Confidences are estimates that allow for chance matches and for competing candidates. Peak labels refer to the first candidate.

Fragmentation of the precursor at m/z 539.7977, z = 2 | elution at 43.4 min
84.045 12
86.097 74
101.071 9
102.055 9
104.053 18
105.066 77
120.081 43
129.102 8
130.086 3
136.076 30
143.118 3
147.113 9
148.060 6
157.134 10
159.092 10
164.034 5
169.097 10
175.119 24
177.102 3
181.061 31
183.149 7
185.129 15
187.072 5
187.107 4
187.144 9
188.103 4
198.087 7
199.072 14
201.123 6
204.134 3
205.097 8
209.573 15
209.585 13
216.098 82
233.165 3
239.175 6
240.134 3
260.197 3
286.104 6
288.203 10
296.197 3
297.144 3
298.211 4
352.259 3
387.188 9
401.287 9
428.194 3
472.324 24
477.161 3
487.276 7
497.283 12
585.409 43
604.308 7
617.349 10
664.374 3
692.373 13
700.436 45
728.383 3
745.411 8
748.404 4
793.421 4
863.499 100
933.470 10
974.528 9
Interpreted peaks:
84.045,Imm-Q-17
86.097,Imm-L/I
101.071,Imm-Q
136.076,Imm-Y
157.134,internal LA-28
175.119,y1
185.129,internal LA
188.103,a2
198.087,b2-18
199.072,b2-17
216.098,b2
288.203,y2
298.211,internal LAL
401.287,y3
472.324,y4
477.161,b4-17
487.276,y8-18^2+
585.409,y5
700.436,y6
863.499,y7
974.528,y8-17
First choice: SQYDLALIR (99%)
Modified residues: none
Mass error: -0.9 ppm
Intensity explained: 56%
Protein's organism: Synechocystis sp.

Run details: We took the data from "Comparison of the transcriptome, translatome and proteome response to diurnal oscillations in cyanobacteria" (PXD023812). The material is from Synechocystis sp. PCC 6803 substr. GT-I. Cleavage enzyme: trypsin. Instrument = Q Exactive HF; fragmentation = HCD.